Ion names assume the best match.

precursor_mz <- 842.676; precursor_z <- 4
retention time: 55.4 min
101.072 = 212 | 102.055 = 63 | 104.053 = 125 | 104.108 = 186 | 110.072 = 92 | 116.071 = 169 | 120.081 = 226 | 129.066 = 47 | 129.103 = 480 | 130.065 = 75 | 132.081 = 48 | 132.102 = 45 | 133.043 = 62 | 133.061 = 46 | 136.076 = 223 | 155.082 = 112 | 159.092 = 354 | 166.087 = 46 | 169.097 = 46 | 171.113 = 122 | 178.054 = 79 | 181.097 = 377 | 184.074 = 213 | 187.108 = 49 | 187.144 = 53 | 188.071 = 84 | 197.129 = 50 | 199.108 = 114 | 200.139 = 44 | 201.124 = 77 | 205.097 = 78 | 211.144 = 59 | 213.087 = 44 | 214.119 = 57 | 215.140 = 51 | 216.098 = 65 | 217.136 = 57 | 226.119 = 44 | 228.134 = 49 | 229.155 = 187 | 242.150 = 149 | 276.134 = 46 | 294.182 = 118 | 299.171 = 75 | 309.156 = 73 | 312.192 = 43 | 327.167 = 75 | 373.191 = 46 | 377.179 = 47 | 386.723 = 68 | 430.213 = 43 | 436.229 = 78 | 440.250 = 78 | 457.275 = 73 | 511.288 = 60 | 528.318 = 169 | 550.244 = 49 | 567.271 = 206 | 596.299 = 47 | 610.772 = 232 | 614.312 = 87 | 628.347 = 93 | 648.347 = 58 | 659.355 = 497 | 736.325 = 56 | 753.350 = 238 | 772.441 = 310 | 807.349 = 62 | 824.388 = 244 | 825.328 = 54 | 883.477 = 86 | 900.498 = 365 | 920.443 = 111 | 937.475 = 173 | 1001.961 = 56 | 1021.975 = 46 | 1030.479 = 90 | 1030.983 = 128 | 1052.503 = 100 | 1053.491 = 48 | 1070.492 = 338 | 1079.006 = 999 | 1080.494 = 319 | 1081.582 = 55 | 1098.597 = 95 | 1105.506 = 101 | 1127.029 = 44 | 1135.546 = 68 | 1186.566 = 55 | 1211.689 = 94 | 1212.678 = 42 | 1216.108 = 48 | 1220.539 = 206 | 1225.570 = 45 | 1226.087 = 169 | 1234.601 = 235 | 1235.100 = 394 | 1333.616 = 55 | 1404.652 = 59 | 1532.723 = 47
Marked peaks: 1079.01 [y18++] | 659.36 [b6+] | 1235.10 [y21++ iso1] | 181.10 [int. PT-H2O] | 900.50 [b8+] | 159.09 [Imm-W] | 1070.49 [y18-NH3++] | 772.44 [b7+] | 824.39 [y6+] | 753.35 [y5+] | 1234.60 [y21++] | 120.08 [Imm-F] | 136.08 [Imm-Y] | 101.07 [Imm-Q] | 567.27 [y4+] | 937.48 [y7+] | 528.32 [b5+] | 1226.09 [y21-NH3++] | 242.15 [int. IQ] | 1030.98 [y17++ iso1] | 104.05 [Imm-M] | 171.11 [int. PT-CO] | 294.18 [int. PTL-H2O] | 199.11 [int. PT] | 155.08 [int. PG] | 920.44 [y15++] | 1052.50 [y8+] | 1098.60 [b10+] | 1211.69 [b11+] | 1030.48 [y17++] | 883.48 [b8-NH3+] | 436.23 [y3+] | 440.25 [b4-NH3+] | 201.12 [int. TV] | 299.17 [int. NLA] | 327.17 [b3-NH3+] | 457.28 [b4+] | 1135.55 [y19++] | 386.72 [b7++] | 216.10 [int. TN] | 133.04 [Imm-C(cam)] | 511.29 [b5-NH3+] | 211.14 [int. LP] | 1001.96 [y16++] | 736.33 [y5-NH3+] | 1081.58 [b10-NH3+] | 187.14 [int. TL-CO] | 215.14 [int. TL] | 197.13 [int. TL-H2O] | 550.24 [y4-NH3+] | 228.13 [int. NL] | 1216.11 [b22++] | 377.18 [y5++] | 1021.98 [y17-NH3++] | 133.06 [y1+] | 373.19 [int. MIQ] | 226.12 [int. QP] | 1127.03 [y19-NH3++] | 200.14 [int. NL-CO] | 312.19 [int. PTL] | 430.21 [int. NLAM]
Call: KTNLAMIQPTLPGYTVRC[Carbamidomethyl]VGDDIAWMRFN
Confidence in the match: 99%
Monoisotopic mass: 3366.6675 Da
Share of listed intensity explained: 70%
Bond coverage: 17 of 28
Measured neutral mass: 3366.675 Da
Residues the ladder does not order: K1-L4, P9-T10, T15-D21, R27-F28

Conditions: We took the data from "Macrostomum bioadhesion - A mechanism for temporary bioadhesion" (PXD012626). The sample was sourced from Macrostomum lignano. Conditions of this sample: strain: DV1; material: tail tissue; extract: deglycosylated. Digestion was done with Lys-N. The measurements used Q Exactive as the mass spectrometer and HCD for fragmentation.